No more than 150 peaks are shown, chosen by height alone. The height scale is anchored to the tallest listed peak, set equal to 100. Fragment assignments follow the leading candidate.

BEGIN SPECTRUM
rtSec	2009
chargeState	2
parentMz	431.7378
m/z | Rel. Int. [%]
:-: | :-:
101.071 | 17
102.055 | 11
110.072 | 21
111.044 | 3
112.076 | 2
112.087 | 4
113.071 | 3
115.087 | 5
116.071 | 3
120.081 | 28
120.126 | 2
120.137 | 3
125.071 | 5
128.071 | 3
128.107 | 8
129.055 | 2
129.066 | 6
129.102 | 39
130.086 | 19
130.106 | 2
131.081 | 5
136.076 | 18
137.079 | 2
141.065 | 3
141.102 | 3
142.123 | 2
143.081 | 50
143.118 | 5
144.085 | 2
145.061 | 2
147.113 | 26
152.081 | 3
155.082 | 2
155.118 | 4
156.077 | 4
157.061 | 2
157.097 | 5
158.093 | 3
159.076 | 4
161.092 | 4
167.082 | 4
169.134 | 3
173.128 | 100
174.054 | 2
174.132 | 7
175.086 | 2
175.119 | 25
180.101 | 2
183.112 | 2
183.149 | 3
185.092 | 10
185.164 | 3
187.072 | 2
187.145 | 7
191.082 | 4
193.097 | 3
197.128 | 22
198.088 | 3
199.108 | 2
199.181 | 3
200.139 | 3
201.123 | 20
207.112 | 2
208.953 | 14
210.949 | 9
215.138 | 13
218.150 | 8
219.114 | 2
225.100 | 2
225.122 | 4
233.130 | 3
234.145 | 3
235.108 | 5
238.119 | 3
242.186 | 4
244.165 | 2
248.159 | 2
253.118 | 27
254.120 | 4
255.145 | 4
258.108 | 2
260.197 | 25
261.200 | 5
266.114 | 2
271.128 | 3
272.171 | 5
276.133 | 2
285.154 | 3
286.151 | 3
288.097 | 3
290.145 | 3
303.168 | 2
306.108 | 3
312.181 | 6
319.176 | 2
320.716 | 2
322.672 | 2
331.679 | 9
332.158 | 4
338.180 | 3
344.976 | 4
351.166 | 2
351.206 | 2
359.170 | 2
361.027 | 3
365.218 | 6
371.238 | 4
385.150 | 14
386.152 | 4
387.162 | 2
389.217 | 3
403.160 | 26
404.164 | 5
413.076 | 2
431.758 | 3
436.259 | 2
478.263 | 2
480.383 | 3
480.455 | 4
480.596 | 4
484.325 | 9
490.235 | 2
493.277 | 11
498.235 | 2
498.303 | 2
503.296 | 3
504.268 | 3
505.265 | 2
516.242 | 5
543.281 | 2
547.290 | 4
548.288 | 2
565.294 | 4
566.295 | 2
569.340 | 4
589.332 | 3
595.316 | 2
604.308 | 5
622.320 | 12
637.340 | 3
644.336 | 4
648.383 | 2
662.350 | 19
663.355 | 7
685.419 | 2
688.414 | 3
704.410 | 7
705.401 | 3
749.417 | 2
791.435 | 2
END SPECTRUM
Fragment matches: 147.11 [y1], 260.20 [y2], 478.26 [y3], 565.29 [y4], 662.35 [y5], 331.68 [y5^2], 201.12 [b2], 129.10 [y1-H2O], 130.09 [y1-NH3], 242.19 [y2-H2O], 547.29 [y4-H2O], 644.34 [y5-H2O], 322.67 [y5-H2O^2], 183.11 [b2-H2O], 173.13 [a2], 385.15 [internal-PSW[+31.9898]-H2O], 403.16 [internal-PSW[+31.9898]], 516.24 [internal-PSW[+31.9898]L], 130.11 [y1-H2O 13C], 174.13 [a2 13C], 261.20 [y2 13C], 386.15 [internal-PSW[+31.9898]-H2O 13C], 404.16 [internal-PSW[+31.9898] 13C], 548.29 [y4-H2O 13C], 566.30 [y4 13C], 663.36 [y5 13C]
Suggested sequence: TVPSW[+31.9898]LK
How sure: 80%
Alternatives: SLESWIK (5%)
Another sequence also explains some of the peaks.

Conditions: The sample under study is from Drosophila melanogaster. Protein cleavage by trypsin. Fragmentation by HCD; spectra measured on Q Exactive.